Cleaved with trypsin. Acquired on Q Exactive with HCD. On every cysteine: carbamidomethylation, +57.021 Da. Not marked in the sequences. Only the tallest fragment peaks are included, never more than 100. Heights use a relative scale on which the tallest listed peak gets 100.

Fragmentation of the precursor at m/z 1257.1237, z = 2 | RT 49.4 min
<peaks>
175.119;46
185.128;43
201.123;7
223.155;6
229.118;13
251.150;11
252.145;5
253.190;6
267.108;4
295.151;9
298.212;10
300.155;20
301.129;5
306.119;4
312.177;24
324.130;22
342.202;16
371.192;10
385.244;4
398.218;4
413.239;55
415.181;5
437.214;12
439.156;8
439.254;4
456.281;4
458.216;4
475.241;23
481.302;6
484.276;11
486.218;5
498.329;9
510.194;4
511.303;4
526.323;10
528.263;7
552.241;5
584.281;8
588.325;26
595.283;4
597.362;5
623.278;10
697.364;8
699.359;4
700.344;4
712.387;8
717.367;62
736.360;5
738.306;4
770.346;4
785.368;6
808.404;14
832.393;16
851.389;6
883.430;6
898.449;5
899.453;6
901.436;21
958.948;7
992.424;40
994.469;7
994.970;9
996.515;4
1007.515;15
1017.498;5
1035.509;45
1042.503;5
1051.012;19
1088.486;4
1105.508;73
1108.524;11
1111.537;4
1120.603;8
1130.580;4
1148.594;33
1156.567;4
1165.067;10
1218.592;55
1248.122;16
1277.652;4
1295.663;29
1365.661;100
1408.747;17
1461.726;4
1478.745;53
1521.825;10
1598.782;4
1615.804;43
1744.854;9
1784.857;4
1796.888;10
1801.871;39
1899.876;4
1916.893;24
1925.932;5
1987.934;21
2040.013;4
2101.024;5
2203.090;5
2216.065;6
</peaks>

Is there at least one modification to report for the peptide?
No, there is none to report.

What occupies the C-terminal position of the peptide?
Arginine, R.

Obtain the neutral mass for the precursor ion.
Computed: 2512.233 Da. Method: (m/z − 1.00728) × 2.

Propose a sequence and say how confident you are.
AILDLADGEHLFILCDELYHR [99%]

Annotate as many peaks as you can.
1365.661 [y10], 1105.508 [y8], 717.367 [y5], 1218.592 [y9], 413.239 [b4], 1478.745 [y11], 175.119 [y1], 1035.509 [b10], 1615.804 [y12], 185.128 [b2], 992.424 [y7], 1801.871 [y14], 1148.594 [b11], 1295.663 [b12], 588.325 [y4], 312.177 [y2], 1916.893 [y15], 475.241 [y3], 324.130 [int GEH], 901.436 [y14(2+)], 1987.934 [y16], 300.155 [int DLA], 1051.012 [y17(2+)], 1408.747 [b13], 342.202 [int ILD], 832.393 [y6], 1248.122 [p-H2O(2+)], 1007.515 [a10], 808.404 [y12(2+)], 229.118 [int LD], 437.214 [int GEHL], 251.150 [int HL], 1108.524 [y18(2+)], 526.323 [b5], 1796.888 [b16], 1521.825 [b14], 1165.067 [y19(2+)], 298.212 [b3], 1744.854 [y13], 994.970 [y16(2+) isotope], 498.329 [a5], 295.151 [y2-NH3], 439.156 [int DGEH], 712.387 [b7], 1120.603 [a11], 958.948 [y15(2+)], 201.123 [int LD-CO], 994.469 [y16(2+)], 223.155 [int HL-CO], 899.453 [b9 isotope], 898.449 [b9], 597.362 [b6], 415.181 [int DLAD], 301.129 [int YH], 1017.498 [b10-H2O], 1042.503 [y17-NH3(2+)], 2101.024 [y17], 1925.932 [b17], 511.303 [int HLFI], 1088.486 [y8-NH3], 458.216 [y3-NH3], 1130.580 [b11-H2O], 1598.782 [y12-NH3], 306.119 [int GEH-H2O], 398.218 [int HLF], 699.359 [y5-H2O], 1277.652 [b12-H2O], 1461.726 [y11-NH3], 1899.876 [y15-NH3], 385.244 [a4], 267.108 [int EH], 700.344 [y5-NH3]